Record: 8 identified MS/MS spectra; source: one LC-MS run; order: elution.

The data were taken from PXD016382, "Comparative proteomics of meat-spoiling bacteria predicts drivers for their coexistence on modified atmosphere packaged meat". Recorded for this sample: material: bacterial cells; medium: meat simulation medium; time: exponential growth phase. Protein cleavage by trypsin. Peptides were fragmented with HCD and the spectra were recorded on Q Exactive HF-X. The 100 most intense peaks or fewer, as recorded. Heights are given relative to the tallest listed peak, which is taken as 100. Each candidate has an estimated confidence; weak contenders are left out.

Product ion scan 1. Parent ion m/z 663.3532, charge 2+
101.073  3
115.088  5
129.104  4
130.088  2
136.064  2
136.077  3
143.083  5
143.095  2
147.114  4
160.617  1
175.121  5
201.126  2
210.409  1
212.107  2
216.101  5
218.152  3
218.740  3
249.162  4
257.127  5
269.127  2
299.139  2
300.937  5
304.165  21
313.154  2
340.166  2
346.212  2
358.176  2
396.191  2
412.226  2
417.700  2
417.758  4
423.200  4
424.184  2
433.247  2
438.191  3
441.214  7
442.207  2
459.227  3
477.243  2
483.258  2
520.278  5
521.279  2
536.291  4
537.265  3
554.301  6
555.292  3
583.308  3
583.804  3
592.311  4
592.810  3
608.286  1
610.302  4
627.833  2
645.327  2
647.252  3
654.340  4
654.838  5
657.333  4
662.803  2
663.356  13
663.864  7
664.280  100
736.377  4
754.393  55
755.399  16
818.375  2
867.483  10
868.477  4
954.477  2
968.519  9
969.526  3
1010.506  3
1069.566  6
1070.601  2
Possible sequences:
- AANTTLPHSSGAAK: 99%
Order not fixed by the main ion series: G11-A12
Fragment matches: 754.393 -> y8, 755.399 -> y8 13C, 867.483 -> y9, 968.519 -> y10, 441.214 -> b5-H2O, 554.301 -> b6-H2O, 1069.566 -> y11, 143.083 -> b2, 216.101 -> int NT, 257.127 -> b3, 115.088 -> a2, 654.838 -> p-NH3^2, 520.278 -> y6, 592.311 -> y12^2, 657.333 -> y7, 736.377 -> y8-H2O, 147.114 -> y1, 129.104 -> y1-H2O, 654.340 -> p-H2O^2, 969.526 -> y10 13C, 583.308 -> y12-H2O^2, 218.152 -> y2, 592.810 -> y12^2 13C, 459.227 -> b5, 521.279 -> y6 13C, 358.176 -> b4, 201.126 -> y2-NH3, 433.247 -> y5, 346.212 -> y4, 130.088 -> y1-NH3, 340.166 -> b4-H2O, 627.833 -> y13^2

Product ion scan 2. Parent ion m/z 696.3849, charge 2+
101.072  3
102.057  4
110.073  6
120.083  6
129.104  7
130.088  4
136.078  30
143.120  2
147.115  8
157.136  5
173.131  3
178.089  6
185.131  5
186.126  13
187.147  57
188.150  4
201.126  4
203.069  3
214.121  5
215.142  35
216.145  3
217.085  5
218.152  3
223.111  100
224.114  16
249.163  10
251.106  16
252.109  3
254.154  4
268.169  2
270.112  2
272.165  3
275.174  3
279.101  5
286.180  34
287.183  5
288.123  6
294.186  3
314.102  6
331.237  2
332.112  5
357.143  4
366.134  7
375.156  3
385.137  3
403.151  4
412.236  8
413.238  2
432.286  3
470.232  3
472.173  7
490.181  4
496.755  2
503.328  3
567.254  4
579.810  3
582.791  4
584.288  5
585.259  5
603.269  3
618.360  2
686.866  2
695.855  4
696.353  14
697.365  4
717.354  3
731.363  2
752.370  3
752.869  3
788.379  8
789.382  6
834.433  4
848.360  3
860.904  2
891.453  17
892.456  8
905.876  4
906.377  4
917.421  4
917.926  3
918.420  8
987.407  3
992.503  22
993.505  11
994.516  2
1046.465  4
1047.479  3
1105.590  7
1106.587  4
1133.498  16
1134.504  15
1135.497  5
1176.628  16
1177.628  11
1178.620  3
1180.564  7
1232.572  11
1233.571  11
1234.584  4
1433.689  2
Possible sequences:
- TIALTGSEDATLAK picked at isotope +1: 99%
Order not fixed by the main ion series: T1-I2, S7-E8
Fragment matches: 187.147 -> a2, 215.142 -> b2, 286.180 -> b3, 992.503 -> y10, 891.453 -> y9, 1176.628 -> y12, 993.505 -> y10 13C, 1177.628 -> y12 13C, 892.456 -> y9 13C, 147.115 -> y1, 129.104 -> y1-H2O, 1105.590 -> y11, 288.123 -> int DAT, 314.102 -> int SED-H2O, 287.183 -> b3 13C, 332.112 -> int SED, 188.150 -> a2 13C, 201.126 -> y2-NH3, 834.433 -> y8, 102.057 -> E immonium, 403.151 -> int SEDA, 254.154 -> int LTG-H2O, 1106.587 -> y11 13C, 130.088 -> y1-NH3, 216.145 -> b2 13C, 218.152 -> y2, 432.286 -> y4, 579.810 -> y12-H2O^2, 503.328 -> y5, 375.156 -> int TGSE, 272.165 -> int LTG, 331.237 -> y3, 270.112 -> int DAT-H2O, 618.360 -> y6, 994.516 -> y10 13C2, 268.169 -> b3-H2O, 496.755 -> y10^2

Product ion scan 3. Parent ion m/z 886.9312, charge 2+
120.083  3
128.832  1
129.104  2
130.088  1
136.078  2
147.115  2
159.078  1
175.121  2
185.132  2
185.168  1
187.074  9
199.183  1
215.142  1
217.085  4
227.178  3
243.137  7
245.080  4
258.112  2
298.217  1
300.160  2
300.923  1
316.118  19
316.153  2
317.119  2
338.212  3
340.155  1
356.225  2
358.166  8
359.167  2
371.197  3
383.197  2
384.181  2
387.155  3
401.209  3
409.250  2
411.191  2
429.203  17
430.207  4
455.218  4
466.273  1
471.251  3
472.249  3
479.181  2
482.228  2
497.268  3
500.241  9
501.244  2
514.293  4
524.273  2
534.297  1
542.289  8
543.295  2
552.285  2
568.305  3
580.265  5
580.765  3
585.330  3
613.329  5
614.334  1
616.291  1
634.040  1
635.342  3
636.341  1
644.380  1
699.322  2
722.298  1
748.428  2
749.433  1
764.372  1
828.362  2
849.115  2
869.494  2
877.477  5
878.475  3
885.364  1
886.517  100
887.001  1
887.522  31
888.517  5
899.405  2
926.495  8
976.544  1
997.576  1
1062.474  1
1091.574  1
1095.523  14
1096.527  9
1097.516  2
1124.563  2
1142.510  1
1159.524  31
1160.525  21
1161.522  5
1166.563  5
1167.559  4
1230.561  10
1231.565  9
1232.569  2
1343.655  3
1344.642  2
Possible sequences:
- ADELLAPYAEM(ox)NYQK picked at isotope +1: 99%
Order not fixed by the main ion series: A1-D2, N12-Q14
Fragment matches: 1159.524 -> y9, 1160.525 -> y9 13C, 316.118 -> b3, 429.203 -> b4, 1095.523 -> y9-CH4SO, 1230.561 -> y10, 187.074 -> b2, 1096.527 -> y9-CH4SO 13C, 1231.565 -> y10 13C, 542.289 -> b5, 358.166 -> int DEL, 243.137 -> int EL, 1161.522 -> y9 13C2, 1166.563 -> y10-CH4SO, 580.265 -> y9^2, 613.329 -> b6, 514.293 -> a5, 217.085 -> int DE-CO, 245.080 -> int DE, 1167.559 -> y10-CH4SO 13C, 430.207 -> b4 13C, 338.212 -> int ELL-H2O, 580.765 -> y9^2 13C, 471.251 -> int DELL, 401.209 -> a4, 585.330 -> a6, 227.178 -> int LL, 1343.655 -> y11, 552.285 -> y4, 411.191 -> b4-H2O, 356.225 -> int ELL, 699.322 -> y5, 899.405 -> y7, 543.295 -> b5 13C, 317.119 -> b3 13C, 147.115 -> y1, 1232.569 -> y10 13C2, 185.132 -> int LA, 828.362 -> y6, 524.273 -> b5-H2O, 136.078 -> Y immonium, 359.167 -> int DEL 13C, 129.104 -> y1-H2O, 199.183 -> int LL-CO, 614.334 -> b6 13C, 1062.474 -> y8, 215.142 -> int EL-CO, 298.217 -> int LLA, 340.155 -> int DEL-H2O, 764.372 -> y6-CH4SO, 159.078 -> a2, 130.088 -> y1-NH3

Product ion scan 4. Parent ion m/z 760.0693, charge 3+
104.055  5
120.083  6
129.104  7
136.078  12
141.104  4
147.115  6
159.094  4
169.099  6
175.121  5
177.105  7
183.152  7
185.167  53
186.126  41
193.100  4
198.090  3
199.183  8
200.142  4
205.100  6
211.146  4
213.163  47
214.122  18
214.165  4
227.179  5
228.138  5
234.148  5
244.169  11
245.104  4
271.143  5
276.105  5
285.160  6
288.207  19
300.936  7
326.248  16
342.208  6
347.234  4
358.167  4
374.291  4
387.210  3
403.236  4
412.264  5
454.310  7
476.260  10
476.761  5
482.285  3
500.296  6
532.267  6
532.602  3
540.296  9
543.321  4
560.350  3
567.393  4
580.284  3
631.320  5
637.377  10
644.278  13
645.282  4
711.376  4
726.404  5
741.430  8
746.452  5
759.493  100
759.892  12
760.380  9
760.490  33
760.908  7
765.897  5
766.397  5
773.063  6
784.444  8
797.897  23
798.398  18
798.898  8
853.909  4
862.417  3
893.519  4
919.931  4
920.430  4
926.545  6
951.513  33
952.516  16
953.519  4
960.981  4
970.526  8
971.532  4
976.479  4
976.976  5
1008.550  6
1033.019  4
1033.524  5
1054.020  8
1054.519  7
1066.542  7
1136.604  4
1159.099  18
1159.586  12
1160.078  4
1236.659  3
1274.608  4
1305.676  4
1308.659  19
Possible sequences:
- LVILDEPM(ox)NGLDPQSVHDLR picked at isotope +1: 98%
Order not fixed by the main ion series: L1-V2, P7-N9, G10-L11, P13-Q14, S15-V16
Fragment matches: 185.167 -> a2, 213.163 -> b2, 951.513 -> y8, 797.897 -> y14^2, 288.207 -> y2, 1308.659 -> b12-H2O, 798.398 -> y14^2 13C, 952.516 -> y8 13C, 326.248 -> b3, 644.278 -> int PM(ox)NGLD, 476.260 -> y8^2, 540.296 -> y4, 798.898 -> y14^2 13C2, 1066.542 -> y9, 285.160 -> int NGL, 342.208 -> int ILD, 766.397 -> y14-CH4SO^2 13C, 765.897 -> y14-CH4SO^2, 726.404 -> y6, 104.055 -> M immonium, 976.976 -> y17^2 13C, 175.121 -> y1, 1033.524 -> y18^2 13C, 476.761 -> y8^2 13C, 645.282 -> int PM(ox)NGLD 13C, 920.430 -> y16^2 13C, 919.931 -> y16^2, 976.479 -> y17^2, 403.236 -> y3, 1033.019 -> y18^2, 214.165 -> b2 13C, 953.519 -> y8 13C2, 358.167 -> int LDE, 853.909 -> y15-NH3^2, 862.417 -> y15^2, 1236.659 -> y11

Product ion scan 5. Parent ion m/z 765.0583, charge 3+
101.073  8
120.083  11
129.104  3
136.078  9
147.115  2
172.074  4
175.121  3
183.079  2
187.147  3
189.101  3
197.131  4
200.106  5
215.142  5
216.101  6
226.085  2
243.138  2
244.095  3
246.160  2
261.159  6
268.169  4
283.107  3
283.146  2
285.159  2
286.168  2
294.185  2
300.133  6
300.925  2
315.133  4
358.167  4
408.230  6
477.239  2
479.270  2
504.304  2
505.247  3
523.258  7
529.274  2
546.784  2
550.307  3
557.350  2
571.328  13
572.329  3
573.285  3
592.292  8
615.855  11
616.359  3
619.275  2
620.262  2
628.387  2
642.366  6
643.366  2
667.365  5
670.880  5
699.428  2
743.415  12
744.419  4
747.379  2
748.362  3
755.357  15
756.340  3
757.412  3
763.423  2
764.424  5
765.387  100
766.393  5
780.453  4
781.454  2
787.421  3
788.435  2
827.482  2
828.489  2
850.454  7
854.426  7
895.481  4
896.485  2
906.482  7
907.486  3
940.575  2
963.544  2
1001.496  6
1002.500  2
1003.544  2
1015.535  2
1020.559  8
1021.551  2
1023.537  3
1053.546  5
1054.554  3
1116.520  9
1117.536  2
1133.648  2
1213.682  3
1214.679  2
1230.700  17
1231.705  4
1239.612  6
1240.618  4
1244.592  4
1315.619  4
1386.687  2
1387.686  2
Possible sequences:
- RLYAYLDQSEFYTAPVEAR picked at isotope +1: 99%
Order not fixed by the main ion series: R1-A4, S9-E10, P15-E17
Fragment matches: 571.328 -> y5, 743.415 -> y7, 120.083 -> F immonium, 136.078 -> Y immonium, 101.073 -> Q immonium, 906.482 -> y8, 642.366 -> y6, 1239.612 -> b10, 764.424 -> b6-NH3 13C, 1053.546 -> y9, 667.365 -> b5, 1240.618 -> b10 13C, 895.481 -> b7, 780.453 -> b6, 744.419 -> y7 13C, 268.169 -> int APV, 572.329 -> y5 13C, 175.121 -> y1, 907.486 -> y8 13C, 1023.537 -> b8, 1054.554 -> y9 13C, 1386.687 -> b11, 246.160 -> y2, 896.485 -> b7 13C, 286.168 -> y5^2, 546.784 -> b9-H2O^2, 781.454 -> b6 13C, 1387.686 -> b11 13C, 643.366 -> y6 13C, 763.423 -> b6-NH3, 504.304 -> b4

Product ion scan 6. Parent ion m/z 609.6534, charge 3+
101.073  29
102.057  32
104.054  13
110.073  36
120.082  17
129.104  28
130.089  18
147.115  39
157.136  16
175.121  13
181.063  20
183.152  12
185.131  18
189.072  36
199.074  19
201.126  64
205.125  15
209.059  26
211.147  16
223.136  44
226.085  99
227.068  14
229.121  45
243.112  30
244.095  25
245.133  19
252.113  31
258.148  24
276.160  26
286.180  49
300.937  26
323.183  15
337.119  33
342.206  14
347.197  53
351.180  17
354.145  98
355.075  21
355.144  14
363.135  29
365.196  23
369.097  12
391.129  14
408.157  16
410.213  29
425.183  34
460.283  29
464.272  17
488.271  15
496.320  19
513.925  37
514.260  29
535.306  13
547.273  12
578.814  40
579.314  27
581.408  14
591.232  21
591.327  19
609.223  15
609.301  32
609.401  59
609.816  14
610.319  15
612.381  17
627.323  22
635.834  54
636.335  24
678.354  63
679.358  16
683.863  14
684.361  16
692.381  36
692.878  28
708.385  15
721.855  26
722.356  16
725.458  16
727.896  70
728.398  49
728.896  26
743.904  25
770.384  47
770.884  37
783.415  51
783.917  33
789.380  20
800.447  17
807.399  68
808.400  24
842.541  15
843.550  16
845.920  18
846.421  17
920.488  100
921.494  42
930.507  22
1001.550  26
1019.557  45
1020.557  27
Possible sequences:
- ENQALNHVLESMLAEK picked at isotope +1: 99%
Order not fixed by the main ion series: E1-N2
Fragment matches: 920.488 -> y8, 226.085 -> b2-H2O, 354.145 -> b3-H2O, 727.896 -> y13^2, 807.399 -> y7, 678.354 -> y6, 635.834 -> y11^2, 347.197 -> y3, 783.415 -> y14-NH3^2, 728.398 -> y13^2 13C, 1019.557 -> y9, 921.494 -> y8 13C, 578.814 -> y10^2, 147.115 -> y1, 110.073 -> H immonium, 692.381 -> y12^2, 425.183 -> b4-H2O, 783.917 -> y14-NH3^2 13C, 102.057 -> a1, 252.113 -> int NH, 243.112 -> int NQ, 460.283 -> y4, 101.073 -> Q immonium, 129.104 -> y1-H2O, 692.878 -> y12^2 13C, 579.314 -> y10^2 13C, 1020.557 -> y9 13C, 1001.550 -> y9-H2O, 276.160 -> y2, 728.896 -> y13^2 13C2, 244.095 -> b2, 808.400 -> y7 13C, 258.148 -> y2-H2O, 636.335 -> y11^2 13C, 365.196 -> int LNH, 627.323 -> y11-NH3^2, 789.380 -> b7-H2O, 591.327 -> y5, 245.133 -> int ML, 185.131 -> int AL, 130.089 -> y1-NH3, 351.180 -> int NHV, 157.136 -> int AL-CO, 684.361 -> y12-NH3^2 13C, 679.358 -> y6 13C, 342.206 -> int VLE, 227.068 -> b2-NH3, 683.863 -> y12-NH3^2, 104.054 -> M immonium

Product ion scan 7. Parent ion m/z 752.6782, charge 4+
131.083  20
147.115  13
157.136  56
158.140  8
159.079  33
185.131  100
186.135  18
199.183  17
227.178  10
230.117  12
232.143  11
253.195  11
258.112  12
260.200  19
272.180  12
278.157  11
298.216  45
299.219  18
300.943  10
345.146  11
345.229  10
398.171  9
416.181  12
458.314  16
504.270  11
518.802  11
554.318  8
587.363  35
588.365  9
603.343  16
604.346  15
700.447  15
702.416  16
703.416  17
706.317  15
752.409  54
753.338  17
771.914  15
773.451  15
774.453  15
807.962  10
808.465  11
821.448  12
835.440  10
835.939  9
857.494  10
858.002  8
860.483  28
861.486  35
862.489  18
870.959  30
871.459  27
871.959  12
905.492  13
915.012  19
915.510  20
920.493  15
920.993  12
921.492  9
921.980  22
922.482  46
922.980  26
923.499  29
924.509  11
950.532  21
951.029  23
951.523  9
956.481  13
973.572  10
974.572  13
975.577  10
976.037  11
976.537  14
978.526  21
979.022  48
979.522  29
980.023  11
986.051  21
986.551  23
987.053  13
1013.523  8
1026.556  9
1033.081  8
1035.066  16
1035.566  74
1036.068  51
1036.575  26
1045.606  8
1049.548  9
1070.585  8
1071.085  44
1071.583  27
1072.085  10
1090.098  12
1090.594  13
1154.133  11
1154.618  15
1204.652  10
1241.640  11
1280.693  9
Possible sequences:
- EENARPLLIAADVYRPAAIDQLEILGR picked at isotope +1: 99%
Order not fixed by the main ion series: E1-L8, Y14-A18, I19-D20, G26-R27
Fragment matches: 587.363 -> y5, 923.499 -> b8, 951.029 -> y17^2 13C, 986.551 -> y18^2 13C, 950.532 -> y17^2, 986.051 -> y18^2, 915.510 -> y16^2 13C, 915.012 -> y16^2, 458.314 -> y4, 700.447 -> y6, 976.537 -> b18^2 13C, 1090.594 -> b20^2 13C, 905.492 -> b8-H2O, 987.053 -> y18^2 13C2, 1090.098 -> b20^2, 1154.133 -> b21^2, 518.802 -> b9^2, 808.465 -> y14^2 13C, 924.509 -> b8 13C, 232.143 -> y2, 345.146 -> a3, 976.037 -> b18^2, 807.962 -> y14^2, 857.494 -> y15^2, 345.229 -> y3, 588.365 -> y5 13C, 951.523 -> y17^2 13C2, 858.002 -> y15^2 13C, 554.318 -> b10^2

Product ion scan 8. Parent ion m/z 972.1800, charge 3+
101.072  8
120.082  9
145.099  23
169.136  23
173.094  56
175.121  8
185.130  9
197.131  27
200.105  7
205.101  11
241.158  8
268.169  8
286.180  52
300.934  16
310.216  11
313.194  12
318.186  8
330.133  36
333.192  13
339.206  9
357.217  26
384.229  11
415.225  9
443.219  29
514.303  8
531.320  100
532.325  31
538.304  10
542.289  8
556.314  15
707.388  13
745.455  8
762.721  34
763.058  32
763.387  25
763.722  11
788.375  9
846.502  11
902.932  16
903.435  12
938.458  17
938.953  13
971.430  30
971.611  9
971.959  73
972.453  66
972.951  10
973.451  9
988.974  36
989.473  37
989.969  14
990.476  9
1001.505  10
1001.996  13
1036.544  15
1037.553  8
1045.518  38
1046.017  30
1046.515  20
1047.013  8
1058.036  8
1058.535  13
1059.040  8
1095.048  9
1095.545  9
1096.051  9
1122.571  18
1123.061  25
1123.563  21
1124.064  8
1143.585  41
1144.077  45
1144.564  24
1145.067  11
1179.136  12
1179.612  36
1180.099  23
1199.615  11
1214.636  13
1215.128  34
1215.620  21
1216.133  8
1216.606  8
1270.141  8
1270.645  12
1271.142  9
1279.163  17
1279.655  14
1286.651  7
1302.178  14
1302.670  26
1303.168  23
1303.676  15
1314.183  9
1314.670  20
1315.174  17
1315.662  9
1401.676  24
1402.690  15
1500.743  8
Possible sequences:
- TALAQAIELSSAAHDWTNWTTIPSSLK picked at isotope +2: 99%
Order not fixed by the main ion series: T1-A2, S10-W19, T21-I22, P23-K27
Fragment matches: 531.320 -> y5, 173.094 -> b2, 286.180 -> b3, 1215.128 -> y22^2 13C, 532.325 -> y5 13C, 357.217 -> b4, 145.099 -> a2, 1215.620 -> y22^2 13C2, 1122.571 -> y20^2, 556.314 -> b6, 1214.636 -> y22^2, 1058.535 -> y19^2 13C, 1270.645 -> y23-NH3^2 13C, 846.502 -> y8, 384.229 -> int ALAQ, 1001.505 -> y18^2, 538.304 -> b6-H2O, 1314.183 -> y24^2, 1271.142 -> y23-NH3^2 13C2, 339.206 -> b4-H2O, 745.455 -> y7, 101.072 -> Q immonium, 268.169 -> b3-H2O, 1058.036 -> y19^2, 1270.141 -> y23-NH3^2, 1059.040 -> y19^2 13C2